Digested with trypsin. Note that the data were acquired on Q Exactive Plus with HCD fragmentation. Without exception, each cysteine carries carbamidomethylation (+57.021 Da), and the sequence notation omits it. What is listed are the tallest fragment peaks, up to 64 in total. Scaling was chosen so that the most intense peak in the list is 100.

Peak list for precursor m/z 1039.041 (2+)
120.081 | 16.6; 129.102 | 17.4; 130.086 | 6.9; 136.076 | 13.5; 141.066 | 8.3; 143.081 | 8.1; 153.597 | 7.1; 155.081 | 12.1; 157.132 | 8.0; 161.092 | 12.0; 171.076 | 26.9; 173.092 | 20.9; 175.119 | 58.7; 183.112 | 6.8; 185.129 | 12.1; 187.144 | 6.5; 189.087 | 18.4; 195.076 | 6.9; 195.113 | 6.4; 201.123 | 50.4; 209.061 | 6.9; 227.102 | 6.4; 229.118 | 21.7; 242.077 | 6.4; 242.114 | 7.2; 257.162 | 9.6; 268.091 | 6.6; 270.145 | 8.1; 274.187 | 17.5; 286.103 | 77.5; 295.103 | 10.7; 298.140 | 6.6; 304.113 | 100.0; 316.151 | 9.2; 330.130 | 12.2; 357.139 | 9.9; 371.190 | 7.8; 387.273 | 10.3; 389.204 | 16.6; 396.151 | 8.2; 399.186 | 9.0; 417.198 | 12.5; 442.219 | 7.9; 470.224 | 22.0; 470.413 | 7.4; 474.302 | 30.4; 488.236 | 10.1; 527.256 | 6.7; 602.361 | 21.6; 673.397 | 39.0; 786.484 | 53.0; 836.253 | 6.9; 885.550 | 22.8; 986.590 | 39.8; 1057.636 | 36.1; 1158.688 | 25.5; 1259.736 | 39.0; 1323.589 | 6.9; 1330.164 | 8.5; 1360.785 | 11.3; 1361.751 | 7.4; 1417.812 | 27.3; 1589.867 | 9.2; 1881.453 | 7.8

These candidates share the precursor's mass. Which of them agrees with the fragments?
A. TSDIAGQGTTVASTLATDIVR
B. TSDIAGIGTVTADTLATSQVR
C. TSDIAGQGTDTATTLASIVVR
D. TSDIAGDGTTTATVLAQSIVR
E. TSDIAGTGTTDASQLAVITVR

D
Matched b and y fragment ions: 8 for A, 7 for B, 7 for C, 19 for D and 9 for E.

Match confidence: near certain, 99%
Peak identities:
y1	175.12
y2	274.19
y3	387.27
y4	474.30
y5	602.36
y6	673.40
y7	786.48
y8	885.55
y9	986.59
y10	1057.64
y11	1158.69
y12	1259.74
y13	1360.79
y14	1417.81
y16	1589.87
b2	189.09
b3	304.11
b4	417.20
b5	488.24
y2-NH3	257.16
b2-H2O	171.08
b3-H2O	286.10
b4-H2O	399.19
b5-H2O	470.22
a2	161.09
a4	389.20
int(TA-H2O)	155.08
int(IA-CO)	157.13
int(TA)	173.09
int(TV-H2O)	183.11
int(IA)	185.13
int(TV)	201.12
int(DI)	229.12
int(SDI-H2O)	298.14
int(SDI)	316.15